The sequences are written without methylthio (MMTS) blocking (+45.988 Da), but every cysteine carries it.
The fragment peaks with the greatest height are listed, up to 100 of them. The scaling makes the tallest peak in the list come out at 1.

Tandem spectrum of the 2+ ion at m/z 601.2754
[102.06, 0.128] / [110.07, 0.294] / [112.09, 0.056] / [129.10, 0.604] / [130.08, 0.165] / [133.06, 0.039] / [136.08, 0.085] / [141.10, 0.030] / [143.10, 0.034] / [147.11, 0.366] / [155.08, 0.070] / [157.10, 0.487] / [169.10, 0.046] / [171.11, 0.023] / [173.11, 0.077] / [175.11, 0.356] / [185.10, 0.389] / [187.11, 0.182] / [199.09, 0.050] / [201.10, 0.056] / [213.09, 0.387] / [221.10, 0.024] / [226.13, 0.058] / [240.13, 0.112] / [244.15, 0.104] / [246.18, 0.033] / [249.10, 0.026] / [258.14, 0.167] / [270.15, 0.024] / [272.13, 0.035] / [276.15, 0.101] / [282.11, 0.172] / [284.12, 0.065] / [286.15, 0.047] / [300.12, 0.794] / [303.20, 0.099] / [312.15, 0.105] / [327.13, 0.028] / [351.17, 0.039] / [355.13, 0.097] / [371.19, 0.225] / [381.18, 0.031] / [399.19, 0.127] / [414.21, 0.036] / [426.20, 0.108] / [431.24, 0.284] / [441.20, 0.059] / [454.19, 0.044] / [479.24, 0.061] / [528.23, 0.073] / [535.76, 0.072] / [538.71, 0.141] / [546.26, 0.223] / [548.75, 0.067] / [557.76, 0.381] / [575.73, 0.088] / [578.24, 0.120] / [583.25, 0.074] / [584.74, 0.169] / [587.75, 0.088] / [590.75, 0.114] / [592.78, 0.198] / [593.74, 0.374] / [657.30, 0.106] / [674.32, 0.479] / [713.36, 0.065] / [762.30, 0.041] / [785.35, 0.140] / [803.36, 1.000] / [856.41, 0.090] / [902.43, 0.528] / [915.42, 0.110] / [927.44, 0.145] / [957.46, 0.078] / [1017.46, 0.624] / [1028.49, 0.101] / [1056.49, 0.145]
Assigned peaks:
ion	m/z
imm(E)	102.06
imm(R-17)	112.09
a(2)	157.10
b(2)	185.10
int. PD	213.09
b(3)-18	282.11
y(2)-17	286.15
b(3)	300.12
int. PDV	312.15
a(4)	371.19
b(4)-18	381.18
b(4)	399.19
y(3)-17	414.21
y(3)	431.24
int. PDVE	441.20
b(5)	528.23
y(4)	546.26
y(9)-18^2	548.75
y(9)^2	557.76
y(5)-17	657.30
y(5)	674.32
y(6)-18	785.35
y(6)	803.36
y(7)	902.43
y(8)	1017.46
Proposed sequence: SPDVEQDQQR (confidence 0.99)
Modified residues: none
Molecular formula: C47H76N16O21
Monoisotopic mass: 1200.5371 Da
Share of listed intensity explained: 54%
Bonds covered: 7 of 9
Measured neutral mass: 1200.536 Da
Order not fixed by the main ion series: Q8-R10

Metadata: In terms of species, the sample is from Gallus gallus. Recorded for this sample: strain: specific-pathogen-free White Leghorn; material: spleen; time: 4 days post-infection. Proteins were subjected to digestion with trypsin. The data come from Q Exactive.